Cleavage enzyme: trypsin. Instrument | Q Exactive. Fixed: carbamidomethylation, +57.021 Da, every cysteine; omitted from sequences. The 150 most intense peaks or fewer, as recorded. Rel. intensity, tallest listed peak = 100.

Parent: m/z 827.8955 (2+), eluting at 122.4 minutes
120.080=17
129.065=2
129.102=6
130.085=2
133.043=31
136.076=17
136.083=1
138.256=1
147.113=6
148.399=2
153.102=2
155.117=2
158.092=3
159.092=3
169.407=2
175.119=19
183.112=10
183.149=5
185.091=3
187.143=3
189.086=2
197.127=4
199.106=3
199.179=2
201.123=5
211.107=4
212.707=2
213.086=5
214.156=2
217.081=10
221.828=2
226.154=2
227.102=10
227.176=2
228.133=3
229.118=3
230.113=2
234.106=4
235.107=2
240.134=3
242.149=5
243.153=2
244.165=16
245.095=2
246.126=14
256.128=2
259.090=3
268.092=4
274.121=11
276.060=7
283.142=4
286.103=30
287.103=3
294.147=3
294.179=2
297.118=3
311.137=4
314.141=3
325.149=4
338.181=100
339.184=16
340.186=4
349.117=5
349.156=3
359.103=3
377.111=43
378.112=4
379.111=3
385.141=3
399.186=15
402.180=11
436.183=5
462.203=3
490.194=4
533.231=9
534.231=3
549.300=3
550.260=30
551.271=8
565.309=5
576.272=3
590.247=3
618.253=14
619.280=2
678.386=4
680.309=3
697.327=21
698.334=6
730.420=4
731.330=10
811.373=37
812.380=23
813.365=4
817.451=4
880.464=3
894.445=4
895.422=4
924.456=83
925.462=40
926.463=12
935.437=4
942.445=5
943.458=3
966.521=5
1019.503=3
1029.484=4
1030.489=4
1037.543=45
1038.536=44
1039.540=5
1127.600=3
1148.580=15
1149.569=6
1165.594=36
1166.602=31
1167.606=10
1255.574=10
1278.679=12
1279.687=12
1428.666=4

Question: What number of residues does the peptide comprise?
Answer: The peptide is 13 residues long.

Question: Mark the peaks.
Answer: 175.119 [y1] | 338.181 [y2] | 550.260 [y4] | 697.327 [y5] | 811.373 [y6] | 924.456 [y7] | 1037.543 [y8] | 1165.594 [y9] | 1278.679 [y10] | 217.081 [b2] | 377.111 [b3] | 490.194 [b4] | 618.253 [b5] | 731.330 [b6] | 158.092 [y1-NH3] | 436.183 [y3-NH3] | 533.231 [y4-NH3] | 680.309 [y5-NH3] | 1148.580 [y9-NH3] | 359.103 [b3-H2O] | 189.086 [a2] | 349.117 [a3] | 462.203 [a4] | 185.091 [int. PD-CO] | 199.179 [int. IL-CO] | 213.086 [int. PD] | 214.156 [int. LQ-CO] | 227.176 [int. IL] | 228.133 [int. LN] | 242.149 [int. LQ] | 246.126 [int. CL-CO] | 274.121 [int. CL] | 402.180 [int. CLQ] | 120.080 [imm. F] | 133.043 [imm. C(cam)] | 136.076 [imm. Y] | 339.184 [y2 M+1] | 340.186 [y2 M+2] | 378.112 [b3 M+1] | 534.231 [y4-NH3 M+1] | 698.334 [y5 M+1] | 812.380 [y6 M+1] | 925.462 [y7 M+1] | 926.463 [y7 M+2] | 1166.602 [y9 M+1] | 1167.606 [y9 M+2] | 1279.687 [y10 M+1]

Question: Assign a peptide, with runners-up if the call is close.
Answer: {"TDCLQILNFPDYR": 0.99}

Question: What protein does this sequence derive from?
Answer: Tyrosine-protein kinase (MEDL_33997, A0A8S3SQZ9), residues 309 to 321.

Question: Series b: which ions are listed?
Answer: b2, b3, b4, b5 and b6.

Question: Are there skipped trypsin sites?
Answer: Zero missed sites.